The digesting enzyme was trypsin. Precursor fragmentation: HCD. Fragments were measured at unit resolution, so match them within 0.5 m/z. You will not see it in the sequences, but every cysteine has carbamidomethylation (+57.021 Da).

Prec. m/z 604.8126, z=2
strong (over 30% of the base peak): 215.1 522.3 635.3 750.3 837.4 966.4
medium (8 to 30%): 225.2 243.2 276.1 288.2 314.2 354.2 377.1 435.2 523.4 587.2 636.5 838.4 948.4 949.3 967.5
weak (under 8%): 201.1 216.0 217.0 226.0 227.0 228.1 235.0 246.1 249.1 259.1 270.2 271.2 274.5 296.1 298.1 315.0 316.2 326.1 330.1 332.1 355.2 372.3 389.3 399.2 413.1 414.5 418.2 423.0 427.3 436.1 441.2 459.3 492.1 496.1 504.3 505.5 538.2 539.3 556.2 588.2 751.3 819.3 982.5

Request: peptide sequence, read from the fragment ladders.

Precursor neutral mass is 1207.611 Da (m/z 604.8126, charge state 2+).

y series | from C-terminus | start H2O + H+ (19.018):
y2 288.2: +269.2 = a gap that fits L/I + R (order open)
y3 435.2: +147.0 = F
y4 522.3: +87.1 = S
y5 635.3: +113.0 = L/I
y6 750.3: +115.0 = D
y7 837.4: +87.1 = S
y8 966.4: +129.0 = E
The last y ion falls 242.2 short of MH+, which corresponds to a gap that fits E + L/I, or K/Q + N (order open)

b ions read from the N-terminal end; the starting point is a proton (1.007):
b2 243.2: +242.2 = a gap that fits E + L/I, or K/Q + N (order open)
b4 459.3: +216.1 = a gap that fits D + T, or E + S (order open)

What the steps support is [gap 242.2]ESDLSF[gap 269.2]; they leave the rest open. Read L as L or I.

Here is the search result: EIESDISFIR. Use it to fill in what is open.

EI weighs 242.127, for the gap of 242.2.
IR weighs 269.185, for the gap of 269.2.
The whole peptide comes to 1207.608 Da, against 1207.611 measured.

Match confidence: confident, 99%
Peaks accounted for: 288.2 = y2+, 435.2 = y3+, 522.3 = y4+, 635.3 = y5+, 750.3 = y6+, 837.4 = y7+, 966.4 = y8+, 243.2 = b2+, 459.3 = b4+, 270.2 = y2-H2O+, 418.2 = y3-NH3+, 504.3 = y4-H2O+, 819.3 = y7-H2O+, 948.4 = y8-H2O+, 225.2 = b2-H2O+, 354.2 = b3-H2O+, 441.2 = b4-H2O+, 556.2 = b5-H2O+, 215.1 = a2+, 355.2 = b3-H2O+ isotope, 436.1 = y3+ isotope, 523.4 = y4+ isotope, 636.5 = y5+ isotope, 751.3 = y6+ isotope, 838.4 = y7+ isotope, 949.3 = y8-H2O+ isotope, 967.5 = y8+ isotope